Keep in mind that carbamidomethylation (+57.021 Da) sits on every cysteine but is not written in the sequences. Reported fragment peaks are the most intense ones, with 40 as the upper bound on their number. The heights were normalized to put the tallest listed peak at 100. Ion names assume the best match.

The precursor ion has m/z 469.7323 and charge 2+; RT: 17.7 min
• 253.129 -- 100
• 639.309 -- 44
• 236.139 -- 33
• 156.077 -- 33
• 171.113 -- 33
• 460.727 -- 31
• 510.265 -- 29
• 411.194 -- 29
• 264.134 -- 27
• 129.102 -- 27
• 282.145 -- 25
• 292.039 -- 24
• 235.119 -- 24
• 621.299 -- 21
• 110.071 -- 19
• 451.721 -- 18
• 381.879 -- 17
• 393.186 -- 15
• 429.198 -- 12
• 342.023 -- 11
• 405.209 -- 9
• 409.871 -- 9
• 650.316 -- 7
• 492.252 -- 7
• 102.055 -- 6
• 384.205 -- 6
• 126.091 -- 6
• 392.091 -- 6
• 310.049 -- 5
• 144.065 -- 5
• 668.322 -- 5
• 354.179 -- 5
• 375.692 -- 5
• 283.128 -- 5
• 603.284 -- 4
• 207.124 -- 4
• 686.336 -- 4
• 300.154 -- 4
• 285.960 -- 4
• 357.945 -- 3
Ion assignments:
imm(E): 102.055
imm(H): 110.071
y1+: 156.077
b1+: 171.113
y2-H2O+: 235.119
y2+: 253.129
b2-H2O+: 282.145
b2-NH3+: 283.128
b2+: 300.154
y3+: 354.179
y4-H2O+: 393.186
y4+: 411.194
b3+: 429.198
precursor-H2O++: 460.727
y5-H2O+: 492.252
y5+: 510.265
y6-H2O+: 621.299
y6+: 639.309
b6-H2O+: 668.322
b6+: 686.336
Call: [+42.0106]-KEEVGTPH
Est. probability: 0.99
Molecular formula: C40H63N11O15; Error: -0.5 ppm; Precursor neutral mass: 937.450 Da; Order not shown by the fragments: none

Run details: The sample originates from Homo sapiens. Fragmentation was done with HCD.